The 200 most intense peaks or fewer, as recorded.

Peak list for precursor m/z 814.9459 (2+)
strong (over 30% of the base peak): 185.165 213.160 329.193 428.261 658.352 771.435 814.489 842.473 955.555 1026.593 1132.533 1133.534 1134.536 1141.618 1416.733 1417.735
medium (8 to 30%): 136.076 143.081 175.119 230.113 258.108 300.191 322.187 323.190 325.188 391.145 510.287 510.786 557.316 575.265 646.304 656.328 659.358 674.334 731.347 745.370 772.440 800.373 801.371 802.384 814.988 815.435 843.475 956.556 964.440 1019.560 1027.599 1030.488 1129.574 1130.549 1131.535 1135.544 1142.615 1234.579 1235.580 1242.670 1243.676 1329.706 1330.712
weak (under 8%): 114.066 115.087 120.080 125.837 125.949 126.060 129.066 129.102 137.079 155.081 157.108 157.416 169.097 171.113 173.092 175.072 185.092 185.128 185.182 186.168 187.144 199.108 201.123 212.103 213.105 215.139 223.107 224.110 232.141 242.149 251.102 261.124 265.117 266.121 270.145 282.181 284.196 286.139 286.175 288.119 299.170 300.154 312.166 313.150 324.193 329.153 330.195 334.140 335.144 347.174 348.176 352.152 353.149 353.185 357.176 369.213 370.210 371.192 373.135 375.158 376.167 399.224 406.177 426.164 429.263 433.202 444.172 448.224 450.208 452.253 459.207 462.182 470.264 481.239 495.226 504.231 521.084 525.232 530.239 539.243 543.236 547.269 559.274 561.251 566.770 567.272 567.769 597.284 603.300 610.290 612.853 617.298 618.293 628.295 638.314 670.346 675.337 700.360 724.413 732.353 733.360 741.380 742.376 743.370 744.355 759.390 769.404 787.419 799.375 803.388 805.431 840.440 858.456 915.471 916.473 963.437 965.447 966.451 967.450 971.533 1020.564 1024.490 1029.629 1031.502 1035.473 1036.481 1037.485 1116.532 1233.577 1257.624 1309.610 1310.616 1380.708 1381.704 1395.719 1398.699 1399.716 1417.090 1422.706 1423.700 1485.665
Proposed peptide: VISSTDALALTEVPGR - 99%
Formula: C70H121N19O25; Share of listed intensity explained: 54%; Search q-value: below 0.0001; Protein match: Dihydrolipoyl dehydrogenase (Pden_4760, A1BBC7); Protein positions: 162-177; Observed mass: 1627.877 Da
Annotation: 842.47 = y8+; 329.19 = y3+; 1416.73 = y14+; 185.17 = a2+; 658.35 = y6+; 771.44 = y7+; 955.56 = y9+; 213.16 = b2+; 1417.74 = y14+ isotope; 1141.62 = y11+; 1026.59 = y10+; 428.26 = y4+; 843.48 = y8+ isotope; 1329.71 = y13+; 1242.67 = y12+; 175.12 = y1+; 956.56 = y9+ isotope; 1142.62 = y11+ isotope; 674.33 = b7+; 300.19 = b3+; 772.44 = y7+ isotope; 1243.68 = y12+ isotope; 1330.71 = y13+ isotope; 1027.60 = y10+ isotope; 659.36 = y6+ isotope; 656.33 = b7-H2O+; 391.15 = internal SSTD; 330.20 = y3+ isotope; 858.46 = b9+; 232.14 = y2+; 369.21 = b4-H2O+; 201.12 = internal IS; 312.17 = y3-NH3+; 282.18 = b3-H2O+; 300.15 = internal DAL; 787.42 = b8+; 371.19 = internal DALA; 429.26 = y4+ isotope; 187.14 = internal LT-CO; 769.40 = b8-H2O+; 215.14 = internal LT; 175.07 = internal SS; 675.34 = b7+ isotope; 971.53 = b10+; 186.17 = a2+ isotope; 155.08 = internal PG; 840.44 = b9-H2O+; 470.26 = b5-H2O+; 286.18 = internal ALT; 157.11 = y1-H2O+; 185.13 = internal AL; 700.36 = y14-NH3++; 288.12 = internal TDA; 603.30 = b6+

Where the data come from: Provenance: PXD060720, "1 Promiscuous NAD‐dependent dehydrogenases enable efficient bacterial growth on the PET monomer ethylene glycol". The sample derives from Paracoccus denitrificans SD1. The sample: material: cells. The peptides result from digestion with trypsin. Instrument: Orbitrap Exploris 480, HCD.